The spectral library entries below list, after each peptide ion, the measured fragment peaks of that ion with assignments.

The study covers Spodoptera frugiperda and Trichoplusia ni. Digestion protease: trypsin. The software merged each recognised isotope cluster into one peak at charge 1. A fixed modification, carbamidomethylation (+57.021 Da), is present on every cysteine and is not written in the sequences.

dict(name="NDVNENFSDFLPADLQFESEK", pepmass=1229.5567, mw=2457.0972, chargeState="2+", ions={122.151: 2.2, 125.577: 2.7, 136.018: 2.9, 178.237: 12.3, 203.537: 4.6, 207.811: 3.2, 230.077: (7.1, "b2"), 329.146: (6.3, "b3"), 363.189: (5.6, "y3"), 388.508: 3.7, 482.643: 4.2, 525.264: (4.3, "internal-PADLQ"), 640.312: 3.9, 880.443: (3.9, "y7"), 995.468: (4.2, "y8"), 1022.162: 3.8, 1163.559: (100.0, "y10"), 1276.635: (6.0, "y11"), 1423.720: (5.4, "y12"), 1424.676: 4.0, 1538.741: (4.7, "y13"), 1625.789: (6.2, "y14"), 1626.756: 4.9, 1773.844: 4.5})
Reliability: 99%

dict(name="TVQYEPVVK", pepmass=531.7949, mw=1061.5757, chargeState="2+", ions={120.081: 17.5, 121.889: 1.3, 129.103: (7.7, "y1-18"), 130.086: (2.1, "y1-17"), 135.645: 1.4, 136.077: (1.6, "imm Y"), 147.113: (9.0, "y1"), 157.097: 2.8, 169.134: (6.9, "internal-PV-28"), 173.129: (100.0, "a2"), 175.119: 8.0, 178.209: 8.1, 181.096: 2.3, 183.114: (3.3, "b2-18"), 197.130: (2.4, "internal-PV"), 199.109: 1.9, 201.123: (23.7, "b2"), 201.507: 1.7, 211.144: 3.3, 213.161: 1.9, 228.134: (3.3, "internal-VQ"), 246.182: (10.3, "y2"), 247.108: 4.3, 277.118: 22.2, 280.166: 3.3, 281.168: 6.5, 286.142: 3.6, 288.204: 5.4, 296.196: (4.0, "internal-PVV"), 298.176: 3.1, 299.180: 8.1, 304.166: 7.5, 305.160: 7.7, 331.164: 2.6, 339.202: 3.7, 375.242: 1.9, 376.189: 2.2, 384.269: 1.9, 403.159: (2.6, "internal-QYE-18"), 405.216: 7.5, 412.263: 2.6, 421.175: (4.1, "internal-QYE"), 430.232: 2.2, 431.737: (2.5, "y7^2"), 433.208: 11.1, 442.303: (55.3, "y4"), 553.332: (3.7, "y5-18"), 571.349: (6.1, "y5"), 600.268: 2.8, 716.370: 2.3, 734.408: (31.4, "y6"), 844.454: (60.7, "y7-18"), 845.444: (42.6, "y7-17"), 862.467: (66.9, "y7"), 961.520: 2.6})
Reliability: 99%

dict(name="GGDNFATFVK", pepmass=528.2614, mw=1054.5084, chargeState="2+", ions={120.081: (14.9, "imm F"), 127.051: 6.1, 129.103: (5.9, "y1-18"), 130.087: (11.4, "y1-17"), 147.113: (30.1, "y1"), 158.093: 3.8, 173.056: (3.9, "internal-GD"), 185.056: 3.3, 202.083: (2.3, "a3"), 212.067: (3.4, "b3-18"), 219.149: 2.7, 221.129: (2.2, "internal-TF-28"), 228.171: (2.4, "y2-18"), 230.078: (26.1, "b3"), 234.124: (4.3, "internal-NF-28"), 246.182: (22.2, "y2"), 249.124: (5.6, "internal-TF"), 262.119: (3.7, "internal-NF"), 281.088: 2.3, 287.099: (3.7, "internal-GDN"), 299.099: 15.9, 302.150: (16.6, "internal-FAT-18"), 309.084: 2.2, 316.128: (3.1, "a4"), 320.161: (10.8, "internal-FAT"), 327.094: (13.3, "b4-17"), 332.125: 3.9, 344.120: (9.0, "b4"), 348.193: (2.7, "y6-17^2"), 371.135: 2.3, 377.145: (2.7, "internal-DNF"), 389.145: 2.4, 391.235: 3.4, 393.250: (23.0, "y3"), 403.161: 2.9, 419.228: (5.7, "internal-ATFV"), 428.157: 5.9, 446.168: 22.5, 449.220: 2.8, 456.151: 4.6, 463.193: (3.6, "a5"), 474.163: (10.9, "b5-17"), 491.187: (7.7, "b5"), 494.298: (47.9, "y4"), 499.191: 2.3, 517.205: 4.6, 545.198: (3.7, "b6-17"), 547.322: (8.2, "y5-18"), 565.336: (100.0, "y5"), 575.318: 2.3, 628.238: 5.8, 646.250: (2.7, "b7-17"), 694.395: (2.2, "y6-18"), 712.404: (58.1, "y6"), 722.387: 3.7, 775.305: 3.7, 792.396: 5.1, 809.424: (11.2, "y7-17"), 826.448: (26.7, "y7"), 906.439: 3.8, 924.449: (9.9, "y8-17"), 941.475: (11.9, "y8"), 963.463: 2.6, 1009.471: 2.2})
Reliability: 99%